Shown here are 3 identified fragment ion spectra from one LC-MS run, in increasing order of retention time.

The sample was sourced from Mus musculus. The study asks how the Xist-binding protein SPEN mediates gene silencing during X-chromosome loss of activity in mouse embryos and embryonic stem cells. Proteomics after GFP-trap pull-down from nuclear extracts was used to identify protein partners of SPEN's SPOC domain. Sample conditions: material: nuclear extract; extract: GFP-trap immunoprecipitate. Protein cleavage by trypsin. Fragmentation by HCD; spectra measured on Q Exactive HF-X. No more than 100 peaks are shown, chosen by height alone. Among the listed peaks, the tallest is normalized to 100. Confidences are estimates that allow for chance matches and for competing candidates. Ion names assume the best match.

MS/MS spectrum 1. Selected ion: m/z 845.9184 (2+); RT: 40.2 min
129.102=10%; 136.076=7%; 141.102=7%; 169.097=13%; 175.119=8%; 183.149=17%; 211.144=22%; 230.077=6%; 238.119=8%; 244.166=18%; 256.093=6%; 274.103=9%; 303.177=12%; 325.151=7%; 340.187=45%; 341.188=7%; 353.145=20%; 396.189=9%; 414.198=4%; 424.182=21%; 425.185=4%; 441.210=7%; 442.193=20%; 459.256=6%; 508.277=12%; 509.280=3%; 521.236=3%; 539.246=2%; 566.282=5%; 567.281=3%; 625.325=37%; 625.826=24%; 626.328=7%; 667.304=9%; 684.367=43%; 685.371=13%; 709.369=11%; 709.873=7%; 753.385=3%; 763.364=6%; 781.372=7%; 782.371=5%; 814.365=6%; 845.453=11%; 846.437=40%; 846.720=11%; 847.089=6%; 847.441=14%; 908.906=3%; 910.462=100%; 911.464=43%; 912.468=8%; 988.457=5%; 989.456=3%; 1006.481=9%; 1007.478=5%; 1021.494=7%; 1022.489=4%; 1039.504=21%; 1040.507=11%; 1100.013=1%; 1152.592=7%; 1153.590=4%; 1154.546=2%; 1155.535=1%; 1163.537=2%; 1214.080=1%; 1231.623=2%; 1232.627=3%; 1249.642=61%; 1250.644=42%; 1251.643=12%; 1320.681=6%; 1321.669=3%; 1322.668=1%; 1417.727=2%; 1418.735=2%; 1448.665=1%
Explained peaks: 129.102 (y1-H2O), 141.102 (int. PA-CO), 169.097 (int. PA), 183.149 (int. PL-CO), 211.144 (int. PL), 244.166 (y2), 256.093 (b3-H2O), 274.103 (b3), 340.187 (int. PLE), 341.188 (int. PLE 13C), 353.145 (b4-H2O), 414.198 (a5), 424.182 (b5-H2O), 425.185 (b5-H2O 13C), 441.210 (int. PGASQ), 442.193 (b5), 459.256 (y4), 508.277 (int. PAPLE), 509.280 (int. PAPLE 13C), 521.236 (b6-H2O), 539.246 (b6), 566.282 (int. PLEPE), 567.281 (int. PLEPE 13C), 625.325 (y12++), 625.826 (y12++ 13C), 626.328 (y12++ 13C2), 684.367 (y7), 685.371 (y7 13C), 709.369 (y14++), 709.873 (y14++ 13C), 763.364 (b8-H2O), 781.372 (b8), 782.371 (b8 13C), 910.462 (y9), 911.464 (y9 13C), 912.468 (y9 13C2), 1021.494 (y10-H2O), 1022.489 (y10-H2O 13C), 1039.504 (y10), 1040.507 (y10 13C), 1152.592 (y11), 1153.590 (y11 13C), 1231.623 (y12-H2O), 1232.627 (y12-H2O 13C), 1249.642 (y12), 1250.644 (y12 13C), 1251.643 (y12 13C2), 1320.681 (y13), 1417.727 (y14), 1418.735 (y14 13C)
Sequence: EGSPAPLEPEPGASQPK 0.99
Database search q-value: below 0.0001
Species: Mus musculus
Observed mass: 1689.822 Da
Residues whose order the peaks leave open: E1-S3, P9-E10, P11-A13, S14-Q15, P16-K17

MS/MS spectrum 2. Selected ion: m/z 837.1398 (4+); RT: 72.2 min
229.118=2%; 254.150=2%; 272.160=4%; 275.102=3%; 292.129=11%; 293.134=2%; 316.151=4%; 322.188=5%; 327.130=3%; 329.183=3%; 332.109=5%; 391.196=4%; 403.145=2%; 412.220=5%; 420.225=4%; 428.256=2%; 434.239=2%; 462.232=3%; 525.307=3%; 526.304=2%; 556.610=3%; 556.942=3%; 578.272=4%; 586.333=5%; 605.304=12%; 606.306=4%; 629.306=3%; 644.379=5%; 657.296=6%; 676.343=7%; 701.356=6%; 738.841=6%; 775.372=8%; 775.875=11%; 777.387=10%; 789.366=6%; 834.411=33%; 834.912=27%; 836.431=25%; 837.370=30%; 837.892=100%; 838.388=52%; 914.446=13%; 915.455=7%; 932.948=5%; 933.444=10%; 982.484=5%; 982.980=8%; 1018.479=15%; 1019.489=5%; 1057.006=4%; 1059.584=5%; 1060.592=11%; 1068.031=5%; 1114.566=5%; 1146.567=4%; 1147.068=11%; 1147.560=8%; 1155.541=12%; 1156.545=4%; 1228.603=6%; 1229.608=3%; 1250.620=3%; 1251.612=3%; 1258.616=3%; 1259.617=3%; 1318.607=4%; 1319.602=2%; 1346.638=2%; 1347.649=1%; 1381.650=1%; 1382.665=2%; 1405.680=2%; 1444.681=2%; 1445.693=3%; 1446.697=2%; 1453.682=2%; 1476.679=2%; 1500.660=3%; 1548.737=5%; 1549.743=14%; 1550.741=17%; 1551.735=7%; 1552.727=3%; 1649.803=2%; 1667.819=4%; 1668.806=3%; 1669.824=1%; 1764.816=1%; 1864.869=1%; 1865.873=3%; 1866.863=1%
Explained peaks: 292.129 (b3), 293.134 (b3 13C), 322.188 (y2), 327.130 (int. PDN), 332.109 (int. TDD), 391.196 (b4), 403.145 (int. ATDD), 434.239 (a5), 462.232 (b5), 556.610 (y15+++), 556.942 (y15+++ 13C), 605.304 (y5), 606.306 (y5 13C), 676.343 (y6), 777.387 (y7), 834.411 (y15++), 834.912 (y15++ 13C), 914.446 (y8), 915.455 (y8 13C), 1114.566 (y10), 1228.603 (y11), 1229.608 (y11 13C), 1649.803 (y15-H2O), 1667.819 (y15)
Sequence: AGYVASENGQWATDDIPDNLNSIHTAPGEFR 0.90
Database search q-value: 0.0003
Species: Mus musculus
Observed mass: 3344.530 Da
Residues whose order the peaks leave open: A1-Y3, S6-I16, P17-L20, S22-I23, P27-E29, F30-R31

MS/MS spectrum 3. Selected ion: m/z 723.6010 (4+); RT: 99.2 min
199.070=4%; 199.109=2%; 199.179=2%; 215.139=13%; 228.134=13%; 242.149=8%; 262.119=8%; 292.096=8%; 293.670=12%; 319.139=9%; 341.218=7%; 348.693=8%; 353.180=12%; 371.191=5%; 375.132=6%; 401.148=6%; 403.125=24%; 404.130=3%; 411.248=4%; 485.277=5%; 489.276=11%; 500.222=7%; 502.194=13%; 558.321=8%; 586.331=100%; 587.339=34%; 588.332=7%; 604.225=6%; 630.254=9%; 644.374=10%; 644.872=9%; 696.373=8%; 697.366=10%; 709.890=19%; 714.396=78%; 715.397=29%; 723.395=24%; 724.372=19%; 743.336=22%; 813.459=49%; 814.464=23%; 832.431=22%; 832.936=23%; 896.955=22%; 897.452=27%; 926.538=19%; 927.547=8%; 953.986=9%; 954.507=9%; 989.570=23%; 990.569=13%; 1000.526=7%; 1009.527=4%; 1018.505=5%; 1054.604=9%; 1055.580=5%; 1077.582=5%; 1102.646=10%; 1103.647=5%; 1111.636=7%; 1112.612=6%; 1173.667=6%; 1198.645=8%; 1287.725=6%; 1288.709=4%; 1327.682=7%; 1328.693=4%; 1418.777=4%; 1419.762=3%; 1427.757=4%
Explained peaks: 215.139 (a2), 353.180 (b3-H2O), 371.191 (b3), 375.132 (int. ENM), 411.248 (y3), 558.321 (y4), 644.374 (y11++), 644.872 (y11++ 13C), 697.366 (y6-NH3), 709.890 (y12++), 714.396 (y6), 715.397 (y6 13C), 832.431 (y14++), 832.936 (y14++ 13C), 896.955 (y15++), 897.452 (y15++ 13C), 989.570 (y8), 990.569 (y8 13C), 1102.646 (y9), 1103.647 (y9 13C), 1173.667 (y10), 1287.725 (y11), 1418.777 (y12)
Sequence: ELQENQDEIENMMNAIFKGVFVHR 0.90
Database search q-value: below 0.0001
Species: Mus musculus
Observed mass: 2890.375 Da
Residues whose order the peaks leave open: E1-Q3, E4-I9, N11-M12, F17-K18, G19-V20, V22-R24